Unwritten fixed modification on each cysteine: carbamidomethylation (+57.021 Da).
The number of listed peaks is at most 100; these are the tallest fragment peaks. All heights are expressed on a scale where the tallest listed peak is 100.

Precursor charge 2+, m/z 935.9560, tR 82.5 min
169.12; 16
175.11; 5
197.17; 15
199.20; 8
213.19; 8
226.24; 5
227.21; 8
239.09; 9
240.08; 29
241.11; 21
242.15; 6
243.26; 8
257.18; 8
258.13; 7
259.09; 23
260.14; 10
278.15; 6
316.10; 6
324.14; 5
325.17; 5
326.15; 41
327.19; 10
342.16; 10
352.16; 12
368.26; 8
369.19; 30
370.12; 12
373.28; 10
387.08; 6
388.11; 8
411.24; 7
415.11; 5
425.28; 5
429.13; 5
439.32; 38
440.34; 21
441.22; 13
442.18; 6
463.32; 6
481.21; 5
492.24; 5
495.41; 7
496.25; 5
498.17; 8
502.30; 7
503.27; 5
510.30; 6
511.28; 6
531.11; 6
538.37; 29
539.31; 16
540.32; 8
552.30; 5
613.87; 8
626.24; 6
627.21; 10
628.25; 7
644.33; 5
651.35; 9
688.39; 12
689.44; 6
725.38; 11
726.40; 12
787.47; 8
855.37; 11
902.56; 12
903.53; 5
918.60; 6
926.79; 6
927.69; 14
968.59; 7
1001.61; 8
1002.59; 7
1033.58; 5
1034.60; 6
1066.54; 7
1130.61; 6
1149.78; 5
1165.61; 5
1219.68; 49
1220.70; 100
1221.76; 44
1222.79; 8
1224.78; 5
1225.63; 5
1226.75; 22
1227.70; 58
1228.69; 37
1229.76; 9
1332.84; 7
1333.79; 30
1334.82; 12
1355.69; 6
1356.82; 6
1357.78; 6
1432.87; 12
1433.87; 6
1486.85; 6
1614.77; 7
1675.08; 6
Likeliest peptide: Q[Deamidated]QEEEPQVDVWELLK - possible, 40%; else QQ[Deamidated]EEEPQVDVWELLK - unlikely, 35%; else QQEEEPQ[Deamidated]VDVWELLK - unlikely, 20%
Too few site-determining ions to place the modification firmly.
Protein match: Myosin-binding protein C, slow-type (MYBPC1, Q00872)
Position in protein: 201-215
Organism: Homo sapiens
Annotated peaks for the first candidate: y3 373.28, y4 502.30, y5 688.39, y6 787.47, y7 902.56, y8 1001.61, y10 1226.75, y10++ 613.87, y11 1355.69, b3 387.08, y2-NH3 243.26, b2-H2O 240.08, b3-H2O 369.19, b4-H2O 498.17, b5-H2O 627.21, b6-NH3 725.38, b9-H2O 1066.54, b10-H2O 1165.61, y5 13C 689.44, y7 13C 903.53

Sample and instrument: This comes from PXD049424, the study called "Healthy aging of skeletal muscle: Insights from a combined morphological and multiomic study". Taxon: Homo sapiens. Sample details: material: skeletal muscle biopsy; clinical group: healthy (no neuromuscular disorder); extract: whole tissue protein lysate, tryptic digest. The sample was digested using trypsin. Acquisition details: instrument Orbitrap Fusion Lumos, fragmentation HCD. Fragment masses are of low resolution, good to about 0.5 m/z.